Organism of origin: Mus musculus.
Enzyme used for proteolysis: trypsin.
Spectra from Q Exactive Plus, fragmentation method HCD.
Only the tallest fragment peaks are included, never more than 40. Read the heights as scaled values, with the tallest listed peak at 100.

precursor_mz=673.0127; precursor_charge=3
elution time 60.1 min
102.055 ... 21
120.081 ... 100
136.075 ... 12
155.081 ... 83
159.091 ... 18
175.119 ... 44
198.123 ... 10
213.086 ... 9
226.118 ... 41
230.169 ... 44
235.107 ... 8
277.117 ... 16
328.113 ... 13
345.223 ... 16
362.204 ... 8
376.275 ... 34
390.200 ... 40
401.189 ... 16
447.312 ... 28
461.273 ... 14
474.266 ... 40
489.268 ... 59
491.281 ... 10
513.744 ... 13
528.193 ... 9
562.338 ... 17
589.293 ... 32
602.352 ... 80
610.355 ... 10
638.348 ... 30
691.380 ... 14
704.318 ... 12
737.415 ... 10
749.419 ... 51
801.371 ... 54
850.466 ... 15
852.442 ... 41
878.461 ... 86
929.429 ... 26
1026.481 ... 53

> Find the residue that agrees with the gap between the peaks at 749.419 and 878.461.
It works out to 129.042, which fits glutamate (E) (residue mass 129.043).

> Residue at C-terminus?
Residue: arginine (R).

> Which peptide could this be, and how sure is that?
{"(+229.16)-C(+57.02)VIFEIPGAPDDEAVR": "firm"}

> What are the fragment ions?
102.06 immonium E, 120.08 immonium F, 155.08 int. PG, 175.12 y1, 213.09 int. PD, 226.12 int. PGA, 230.17 cleaved tag, 277.12 int. FE, 328.11 int. PDD, 345.22 y3, 362.20 a1, 390.20 b1, 401.19 y7^2, 461.27 a2, 474.27 y4, 489.27 b2, 513.74 y10^2, 528.19 int. PDDEA, 589.29 y5, 602.35 b3, 704.32 y6, 749.42 b4, 801.37 y7, 850.47 a5, 878.46 b5, 929.43 y9, 1026.48 y10

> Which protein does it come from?
Splicing factor 45 (Rbm17, Q8JZX4), residues 343 to 358.

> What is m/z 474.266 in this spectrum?
The peak at m/z 474.266 belongs to y4, i.e. the last 4 residues (EAVR), charge 1+.

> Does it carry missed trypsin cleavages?
It has none.